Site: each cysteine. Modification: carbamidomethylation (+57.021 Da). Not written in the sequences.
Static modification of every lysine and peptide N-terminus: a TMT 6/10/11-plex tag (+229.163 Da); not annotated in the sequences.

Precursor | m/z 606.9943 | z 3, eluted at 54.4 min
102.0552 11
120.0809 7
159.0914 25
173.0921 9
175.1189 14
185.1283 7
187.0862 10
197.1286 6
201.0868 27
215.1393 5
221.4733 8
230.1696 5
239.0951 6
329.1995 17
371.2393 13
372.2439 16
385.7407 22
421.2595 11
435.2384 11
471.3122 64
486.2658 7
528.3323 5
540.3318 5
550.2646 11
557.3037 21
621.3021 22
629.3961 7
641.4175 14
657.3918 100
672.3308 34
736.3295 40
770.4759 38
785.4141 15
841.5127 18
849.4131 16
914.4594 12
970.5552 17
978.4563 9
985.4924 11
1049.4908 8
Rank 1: AAVWLAELDADM(ox)LR
Probability: 99%
Formula: C78[13C]4H132N19[15N]O24S | Mass error: +3.4 ppm | Matched intensity: 83% | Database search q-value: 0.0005 | Source protein: Phenylalanine--tRNA ligase beta subunit (pheT, A0ABX6NKZ4) | Residues: 690-703
Peak identities: [(102.0552, "E immonium"), (159.0914, "W immonium"), (173.0921, "AE-CO internal"), (175.1189, "y1"), (185.1283, "LA internal"), (201.0868, "AE internal"), (230.1696, "tag ion"), (371.2393, "y3-CH4SO"), (372.2439, "b2"), (435.2384, "y3"), (471.3122, "b3"), (486.2658, "y4-CH4SO"), (550.2646, "y4"), (557.3037, "y5-CH4SO"), (621.3021, "y5"), (629.3961, "a4"), (657.3918, "b4"), (672.3308, "y6-CH4SO"), (736.3295, "y6"), (770.4759, "b5"), (785.4141, "y7-CH4SO"), (841.5127, "b6"), (849.4131, "y7"), (914.4594, "y8-CH4SO"), (970.5552, "b7"), (978.4563, "y8"), (985.4924, "y9-CH4SO"), (1049.4908, "y9")]

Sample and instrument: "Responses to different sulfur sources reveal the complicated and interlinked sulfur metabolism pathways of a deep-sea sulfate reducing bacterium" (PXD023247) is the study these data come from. Taxon: Oceanidesulfovibrio marinus. Protein digestion was performed with trypsin. Acquired on Q Exactive Plus with HCD.